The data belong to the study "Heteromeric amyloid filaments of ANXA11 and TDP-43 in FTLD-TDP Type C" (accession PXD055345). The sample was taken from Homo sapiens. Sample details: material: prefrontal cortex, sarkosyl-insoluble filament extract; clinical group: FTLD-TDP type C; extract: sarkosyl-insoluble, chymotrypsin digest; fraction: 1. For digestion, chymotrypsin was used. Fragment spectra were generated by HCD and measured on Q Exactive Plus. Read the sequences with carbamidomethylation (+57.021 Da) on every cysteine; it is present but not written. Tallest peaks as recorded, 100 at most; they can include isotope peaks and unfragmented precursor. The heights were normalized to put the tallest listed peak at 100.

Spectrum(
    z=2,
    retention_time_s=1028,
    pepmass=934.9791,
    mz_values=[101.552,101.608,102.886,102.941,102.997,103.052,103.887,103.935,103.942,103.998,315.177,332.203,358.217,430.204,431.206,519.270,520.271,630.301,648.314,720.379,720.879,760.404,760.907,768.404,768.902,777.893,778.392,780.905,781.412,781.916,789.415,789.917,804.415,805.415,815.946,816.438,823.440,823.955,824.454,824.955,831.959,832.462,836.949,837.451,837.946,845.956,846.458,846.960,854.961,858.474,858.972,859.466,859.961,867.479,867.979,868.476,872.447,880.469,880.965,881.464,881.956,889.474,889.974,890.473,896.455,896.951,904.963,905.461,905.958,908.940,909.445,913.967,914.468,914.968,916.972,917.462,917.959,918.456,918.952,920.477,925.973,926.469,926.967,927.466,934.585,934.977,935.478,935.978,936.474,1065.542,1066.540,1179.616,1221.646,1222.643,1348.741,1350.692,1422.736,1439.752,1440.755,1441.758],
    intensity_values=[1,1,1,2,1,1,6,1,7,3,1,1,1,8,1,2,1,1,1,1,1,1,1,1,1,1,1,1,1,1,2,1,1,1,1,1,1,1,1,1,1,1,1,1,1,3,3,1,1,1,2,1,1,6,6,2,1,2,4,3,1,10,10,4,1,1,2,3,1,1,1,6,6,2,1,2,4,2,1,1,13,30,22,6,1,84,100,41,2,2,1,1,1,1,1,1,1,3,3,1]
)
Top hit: SARDHQKLEREARIC
Confidence: 99%
Formula: C75H129N29O25S; Matched intensity: 75%; Bonds covered: 7 of 14; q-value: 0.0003; Precursor neutral mass: 1867.944 Da; Cleavage: one end was not made by the enzyme; Residues the ladder does not order: S1-R3, H5-E9, A12-R13
Fragment ions:
m/z 315.177: b(3)
m/z 430.204: b(4)
m/z 431.206: b(4) M+1
m/z 519.270: y(4)
m/z 520.271: y(4) M+1
m/z 630.301: y(5)-H2O
m/z 648.314: y(5)
m/z 720.379: y(11)^2
m/z 720.879: y(11)^2 M+1
m/z 777.893: y(12)^2
m/z 778.392: y(12)^2 M+1
m/z 780.905: b(13)-NH3^2
m/z 781.412: b(13)-NH3^2 M+1
m/z 781.916: b(13)-NH3^2 M+2
m/z 789.415: b(13)^2
m/z 789.917: b(13)^2 M+1
m/z 804.415: y(6)
m/z 805.415: y(6) M+1
m/z 836.949: b(14)-H2O^2
m/z 837.451: b(14)-NH3^2
m/z 837.946: b(14)-NH3^2 M+1
m/z 845.956: b(14)^2
m/z 846.458: b(14)^2 M+1
m/z 846.960: b(14)^2 M+2
m/z 925.973: prec-H2O^2
m/z 926.469: prec-NH3^2
m/z 926.967: prec-NH3^2 M+1
m/z 927.466: prec-NH3^2 M+2
m/z 934.977: prec^2
m/z 935.478: prec^2 M+1
m/z 935.978: prec^2 M+2
m/z 936.474: prec^2 M+3
m/z 1065.542: b(9)
m/z 1066.540: b(9) M+1
m/z 1221.646: b(10)
m/z 1222.643: b(10) M+1
m/z 1350.692: b(11)
m/z 1422.736: y(11)-NH3
m/z 1439.752: y(11)
m/z 1440.755: y(11) M+1
m/z 1441.758: y(11) M+2